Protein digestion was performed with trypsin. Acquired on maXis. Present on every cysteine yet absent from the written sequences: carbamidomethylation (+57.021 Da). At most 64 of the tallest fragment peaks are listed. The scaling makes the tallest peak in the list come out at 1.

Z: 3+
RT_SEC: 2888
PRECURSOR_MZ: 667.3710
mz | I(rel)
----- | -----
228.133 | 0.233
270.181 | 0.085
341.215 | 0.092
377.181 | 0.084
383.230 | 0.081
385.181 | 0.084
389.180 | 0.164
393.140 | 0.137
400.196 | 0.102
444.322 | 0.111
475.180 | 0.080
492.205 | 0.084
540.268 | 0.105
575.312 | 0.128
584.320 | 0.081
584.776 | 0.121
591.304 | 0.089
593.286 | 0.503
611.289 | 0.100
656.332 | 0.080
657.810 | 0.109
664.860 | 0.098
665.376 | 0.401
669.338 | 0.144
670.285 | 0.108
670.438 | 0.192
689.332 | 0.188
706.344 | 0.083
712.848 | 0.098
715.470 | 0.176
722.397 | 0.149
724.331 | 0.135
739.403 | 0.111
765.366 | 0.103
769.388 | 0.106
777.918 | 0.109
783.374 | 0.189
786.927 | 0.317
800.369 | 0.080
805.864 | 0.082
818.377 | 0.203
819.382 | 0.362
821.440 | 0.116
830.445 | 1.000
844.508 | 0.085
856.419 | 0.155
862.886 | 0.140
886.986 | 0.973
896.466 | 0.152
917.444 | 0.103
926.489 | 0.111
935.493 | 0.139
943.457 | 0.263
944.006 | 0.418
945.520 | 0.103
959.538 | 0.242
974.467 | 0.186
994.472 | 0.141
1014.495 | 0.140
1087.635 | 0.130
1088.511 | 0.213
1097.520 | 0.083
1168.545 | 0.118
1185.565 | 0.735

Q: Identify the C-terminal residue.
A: Lysine (K)

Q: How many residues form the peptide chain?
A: 18 residues long.

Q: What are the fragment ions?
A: y(4) = 444.322; y(7) +GTI = 715.470; y(8) +E = 844.508; y(9) +D = 959.538; y(10) +K = 1087.635; y(12)^2 +EL = 665.376; y(13)^2 +N = 722.397; y(14)^2 +E = 786.927; y(15)^2 +S = 830.445; y(16)^2 +L = 886.986; y(17)^2 +N = 944.006; b(2) +LN = 228.133; b(3) +L = 341.215; b(7) = 800.369; y(14)-H2O^2 = 777.918; y(15)-H2O^2 = 821.440; y(17)-NH3^2 = 935.493; b(5)-NH3 = 540.268

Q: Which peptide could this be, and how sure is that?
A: LNLSENELKDEGTILIAK (confidence 99%)

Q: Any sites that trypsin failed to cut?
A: 1, located after K9.

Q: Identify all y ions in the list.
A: y4, y7, y8, y9, y10, y12, y13, y14, y15, y16 and y17.

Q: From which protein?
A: RAN GTPase-activating protein 1 (RANGAP1, Q9LE82), residues 411 to 428; the same sequence is also encoded elsewhere (other genes: 1).

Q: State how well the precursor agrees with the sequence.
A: Against the calculated m/z of 667.3685, the error is +3.7 ppm.